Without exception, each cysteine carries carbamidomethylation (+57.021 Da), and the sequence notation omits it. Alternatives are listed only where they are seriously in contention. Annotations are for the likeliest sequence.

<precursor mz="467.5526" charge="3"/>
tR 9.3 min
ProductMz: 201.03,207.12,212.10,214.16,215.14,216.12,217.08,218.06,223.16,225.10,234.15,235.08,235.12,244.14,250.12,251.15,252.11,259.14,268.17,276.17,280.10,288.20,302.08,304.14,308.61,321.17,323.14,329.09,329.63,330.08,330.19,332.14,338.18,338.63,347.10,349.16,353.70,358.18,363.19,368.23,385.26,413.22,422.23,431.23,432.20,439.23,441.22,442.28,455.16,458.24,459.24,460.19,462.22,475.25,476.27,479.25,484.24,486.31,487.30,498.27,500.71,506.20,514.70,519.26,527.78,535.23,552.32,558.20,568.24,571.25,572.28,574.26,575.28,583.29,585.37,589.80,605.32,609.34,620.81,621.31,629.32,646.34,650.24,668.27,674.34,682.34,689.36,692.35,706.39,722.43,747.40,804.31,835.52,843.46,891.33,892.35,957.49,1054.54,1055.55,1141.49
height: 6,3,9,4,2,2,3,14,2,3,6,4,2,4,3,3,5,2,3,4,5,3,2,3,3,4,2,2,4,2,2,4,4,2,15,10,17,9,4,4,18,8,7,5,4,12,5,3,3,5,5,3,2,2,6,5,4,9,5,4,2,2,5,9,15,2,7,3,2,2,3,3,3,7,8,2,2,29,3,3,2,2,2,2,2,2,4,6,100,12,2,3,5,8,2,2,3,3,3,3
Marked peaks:
276.17 → y2
439.23 → y3
552.32 → y4
609.34 → y5
706.39 → y6
353.70 → y6²⁺
843.46 → y7
422.23 → y7²⁺
957.49 → y8
479.25 → y8²⁺
1054.54 → y9
527.78 → y9²⁺
620.81 → y11²⁺
218.06 → b2
347.10 → b3
558.20 → b5
259.14 → y2-NH3
689.36 → y6-NH3
413.22 → y7-H2O²⁺
519.26 → y9-NH3²⁺
583.29 → y10-H2O²⁺
329.09 → b3-H2O
212.10 → PN internal
235.12 → HP internal
252.11 → NH internal
268.17 → PGI internal
349.16 → PNH internal
431.23 → PGIY internal
1055.55 → y9 isotope
Putative IDs: {"CGEPNHPGIYTR": 0.99}
PTMs: only the fixed ones
Molecular formula: C59H89N19O19S
Calculated monoisotopic mass: 1399.6303 Da
Explained intensity: 54%
Protein match: Proclotting enzyme-like (LOC113510248, A0ABM3MS10)
Further peaks fit a co-eluting peptide: RSNTDDDSHLHVTPIR, charge 4, m/z 466.49; its peaks: b2 244.14, y2 288.20, b3 358.18, y3 385.26, b4 459.24, y4 486.31, b5 574.26, y5 585.37, y6 722.43, b7 804.31, y7 835.52, b10 1141.49

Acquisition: The analysed material came from Galleria mellonella. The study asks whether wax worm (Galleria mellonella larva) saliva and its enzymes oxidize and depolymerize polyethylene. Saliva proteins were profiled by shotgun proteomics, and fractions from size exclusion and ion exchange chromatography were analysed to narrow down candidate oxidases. Sample details: material: saliva; time: larva; medium: beeswax. Enzymatic digestion was performed using trypsin. Instrument = Q Exactive HF.